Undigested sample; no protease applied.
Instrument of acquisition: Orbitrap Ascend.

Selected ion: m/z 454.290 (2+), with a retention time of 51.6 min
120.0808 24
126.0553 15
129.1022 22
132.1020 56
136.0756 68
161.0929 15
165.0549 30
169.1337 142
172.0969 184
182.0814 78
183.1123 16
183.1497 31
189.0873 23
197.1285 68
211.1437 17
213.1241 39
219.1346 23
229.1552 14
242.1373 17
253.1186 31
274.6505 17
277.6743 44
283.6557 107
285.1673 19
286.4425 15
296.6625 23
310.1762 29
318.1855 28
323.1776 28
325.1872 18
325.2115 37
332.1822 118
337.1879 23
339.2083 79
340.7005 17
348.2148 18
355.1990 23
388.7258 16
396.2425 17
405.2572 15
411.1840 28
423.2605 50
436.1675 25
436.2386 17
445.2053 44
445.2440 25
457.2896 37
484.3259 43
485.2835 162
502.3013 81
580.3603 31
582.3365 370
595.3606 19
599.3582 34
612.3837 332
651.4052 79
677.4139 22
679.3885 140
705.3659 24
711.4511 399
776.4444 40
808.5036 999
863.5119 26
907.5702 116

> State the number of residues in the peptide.
Residues: 8.

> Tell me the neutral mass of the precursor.
Applying (m/z − 1.00728) × 2 yields 906.565 Da.

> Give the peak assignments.
132.10 = y1, 169.13 = a2, 197.13 = b2, 285.17 = internal-QR, 325.19 = internal-PVQ, 339.21 = b6^2, 396.24 = y7-NH3^2, 484.33 = y4, 580.36 = b5, 595.36 = y5-NH3, 612.38 = y5, 677.41 = b6, 711.45 = y6, 808.50 = y7, 907.57 = prec

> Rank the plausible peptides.
VPVQRPVL
Estimated confidence: 99%

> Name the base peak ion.
The peak at m/z 808.5036 belongs to y7, i.e. the last 7 residues (PVQRPVL), charge 1+.

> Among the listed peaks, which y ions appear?
y1, y4, y5, y6 and y7.

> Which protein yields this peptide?
Serine/threonine-protein kinase SIK2 (SIK2, Q9H0K1), residues 275 to 282.